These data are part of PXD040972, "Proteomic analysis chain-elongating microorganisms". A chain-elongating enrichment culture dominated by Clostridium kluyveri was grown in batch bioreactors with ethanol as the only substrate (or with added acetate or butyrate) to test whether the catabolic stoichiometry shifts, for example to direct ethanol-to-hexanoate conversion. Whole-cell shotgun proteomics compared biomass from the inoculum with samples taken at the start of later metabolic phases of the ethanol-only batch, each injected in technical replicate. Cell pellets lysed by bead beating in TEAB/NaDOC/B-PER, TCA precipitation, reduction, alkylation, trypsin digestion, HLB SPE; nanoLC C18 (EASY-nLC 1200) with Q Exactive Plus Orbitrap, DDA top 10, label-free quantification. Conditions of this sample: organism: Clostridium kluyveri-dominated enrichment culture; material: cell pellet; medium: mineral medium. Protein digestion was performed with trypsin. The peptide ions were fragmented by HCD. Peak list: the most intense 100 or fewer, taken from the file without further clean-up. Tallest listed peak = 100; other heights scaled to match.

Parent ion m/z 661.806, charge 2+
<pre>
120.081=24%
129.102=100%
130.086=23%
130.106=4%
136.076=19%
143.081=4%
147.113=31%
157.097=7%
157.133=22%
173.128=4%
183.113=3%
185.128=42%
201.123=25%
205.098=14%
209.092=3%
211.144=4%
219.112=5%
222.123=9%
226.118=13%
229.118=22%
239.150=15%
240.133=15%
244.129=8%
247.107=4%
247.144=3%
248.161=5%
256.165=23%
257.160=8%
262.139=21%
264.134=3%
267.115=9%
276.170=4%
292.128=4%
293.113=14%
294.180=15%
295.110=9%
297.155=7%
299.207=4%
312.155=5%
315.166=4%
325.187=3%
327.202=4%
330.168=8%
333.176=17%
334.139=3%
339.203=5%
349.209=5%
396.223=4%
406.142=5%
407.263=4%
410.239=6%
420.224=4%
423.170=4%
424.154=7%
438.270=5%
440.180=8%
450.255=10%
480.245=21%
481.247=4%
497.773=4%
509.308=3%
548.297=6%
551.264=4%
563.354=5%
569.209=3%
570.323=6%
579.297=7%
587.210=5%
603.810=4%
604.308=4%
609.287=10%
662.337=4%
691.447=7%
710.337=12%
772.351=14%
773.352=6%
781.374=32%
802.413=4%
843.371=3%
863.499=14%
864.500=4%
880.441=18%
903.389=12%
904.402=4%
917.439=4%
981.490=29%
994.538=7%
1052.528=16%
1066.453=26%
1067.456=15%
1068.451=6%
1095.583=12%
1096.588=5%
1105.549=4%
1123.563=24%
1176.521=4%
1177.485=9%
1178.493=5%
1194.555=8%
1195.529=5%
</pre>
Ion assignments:
147.113 y1 +K
262.139 y2 +D
333.176 y3 +A
480.245 y4 +F
609.287 y5 +E
772.351 y6 +Y
903.389 y7 +M
1066.453 y8 +Y
257.160 b2 +KQ
420.224 b3 +Y
551.264 b4 +M
843.371 b6 +YE
129.102 y1-H2O
130.086 y1-NH3
244.129 y2-H2O
315.166 y3-H2O
1177.485 y9-NH3
239.150 b2-H2O
240.133 b2-NH3
334.139 int(FAD)
406.142 int(MYE-H2O)
423.170 int(QYM)
424.154 int(MYE)
440.180 int(YEF)
120.081 immonium F
136.076 immonium Y
130.106 y1-H2O M+1
481.247 y4 M+1
773.352 y6 M+1
1067.456 y8 M+1
1068.451 y8 M+2
1178.493 y9-NH3 M+1
Top hit: KQYMYEFADK (confidence 99%)
Modified residues: none
Formula: C61H87N13O18S
Backbone bonds with an ion: 8 of 9
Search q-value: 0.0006
Precursor neutral mass: 1321.597 Da